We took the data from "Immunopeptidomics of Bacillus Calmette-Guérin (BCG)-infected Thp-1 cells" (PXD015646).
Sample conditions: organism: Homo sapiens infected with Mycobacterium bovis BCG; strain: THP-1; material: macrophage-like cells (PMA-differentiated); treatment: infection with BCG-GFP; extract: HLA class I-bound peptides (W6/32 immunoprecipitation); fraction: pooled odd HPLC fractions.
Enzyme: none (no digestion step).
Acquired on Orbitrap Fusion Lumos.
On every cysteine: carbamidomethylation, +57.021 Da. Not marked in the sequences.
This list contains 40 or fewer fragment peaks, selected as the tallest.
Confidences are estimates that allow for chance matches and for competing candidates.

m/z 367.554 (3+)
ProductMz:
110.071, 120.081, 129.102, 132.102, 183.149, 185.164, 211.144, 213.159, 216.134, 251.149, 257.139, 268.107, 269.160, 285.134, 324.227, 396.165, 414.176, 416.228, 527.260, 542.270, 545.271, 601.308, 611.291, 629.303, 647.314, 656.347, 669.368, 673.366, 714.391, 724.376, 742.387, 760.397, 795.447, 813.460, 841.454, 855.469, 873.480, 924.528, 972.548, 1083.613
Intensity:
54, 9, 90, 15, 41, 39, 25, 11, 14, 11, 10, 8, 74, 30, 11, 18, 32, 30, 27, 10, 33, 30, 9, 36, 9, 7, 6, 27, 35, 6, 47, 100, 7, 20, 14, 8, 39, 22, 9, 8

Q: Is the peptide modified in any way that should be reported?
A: No reportable modification.

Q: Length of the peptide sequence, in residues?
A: 9 residues.

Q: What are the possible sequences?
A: {"KVLSKEFHL": "99%"}

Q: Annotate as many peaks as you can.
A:
y1 +L: 132.102
y2 +H: 269.160
y3 +F: 416.228
y4 +E: 545.271
y5 +K: 673.366
y6 +S: 760.397
y7 +L: 873.480
y8 +V: 972.548
y2-H2O: 251.149
y4-H2O: 527.260
y6-H2O: 742.387
y7-H2O: 855.469
b2-NH3: 211.144
b3-NH3: 324.227
int(VL-CO): 185.164
int(VL): 213.159
int(SK): 216.134
int(FH-CO): 257.139
int(FH): 285.134
int(EFH-H2O): 396.165
int(EFH): 414.176
int(KEFH): 542.270
H immonium: 110.071
F immonium: 120.081

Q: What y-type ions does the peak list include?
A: y1, y2, y3, y4, y5, y6, y7 and y8.

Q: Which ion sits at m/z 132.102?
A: For m/z 132.102, the assignment is y1: the last residue (L), charge 1+.